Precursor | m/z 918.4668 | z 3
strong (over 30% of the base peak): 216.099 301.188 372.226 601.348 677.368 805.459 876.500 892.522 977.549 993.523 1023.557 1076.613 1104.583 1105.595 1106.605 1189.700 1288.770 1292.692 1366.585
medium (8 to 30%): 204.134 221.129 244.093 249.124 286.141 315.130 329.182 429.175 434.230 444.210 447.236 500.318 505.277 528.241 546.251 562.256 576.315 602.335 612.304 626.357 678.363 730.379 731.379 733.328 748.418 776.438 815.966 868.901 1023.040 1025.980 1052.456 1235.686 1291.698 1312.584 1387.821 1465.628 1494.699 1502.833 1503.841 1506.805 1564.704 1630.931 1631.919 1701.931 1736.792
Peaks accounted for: y2 +GK = 204.134, y3 +P = 301.188, y4 +A = 372.226, y5 +K = 500.318, y8 +GFT = 805.459, y9 +A = 876.500, y10 +T = 977.549, y11 +V = 1076.613, y12 +I = 1189.700, y13 +V = 1288.770, y14 +V = 1387.821, y15 +D = 1502.833, y17 +GA = 1630.931, y17++ = 815.966, y18 +A = 1701.931, y21++ +DDL = 1023.040, y22++ +Y = 1104.583, b6 = 546.251, b10 = 1052.456, b14 = 1366.585, b15 +V = 1465.628, b16 +V = 1564.704, b6-H2O = 528.241, internal FT-CO = 221.129, internal GAD = 244.093, internal FT = 249.124, internal ADV = 286.141, internal AGAD = 315.130, y15 iso1 = 1503.841
Best hit: VSGSNTYDDLAGADVVIVTAGFTKAPGK
Chance of being right: 0.90
PTMs: none; Formula: C121H193N31O42; Error: -4.9 ppm; Matched intensity: 55%; Bond coverage: 16 of 27; Species: Plasmodium falciparum; Order not fixed by the main ion series: V1-T6, D8-L10, G12-A13, G21-T23, G27-K28
Likely co-fragmented peptide: SQIDVSVIYVEPDTLR, 2+, precursor 917.48. Ions: b2 = 216.099, b3 = 329.182, b4 = 444.210, y6 = 730.379, y9 = 1105.595, y11 = 1291.698

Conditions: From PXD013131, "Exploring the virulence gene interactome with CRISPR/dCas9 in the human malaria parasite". organism=Plasmodium falciparum 3D7. Sample conditions: strain: 3D7. The protein sample was treated with trypsin for digestion. Acquisition details: instrument Q Exactive HF-X, fragmentation HCD.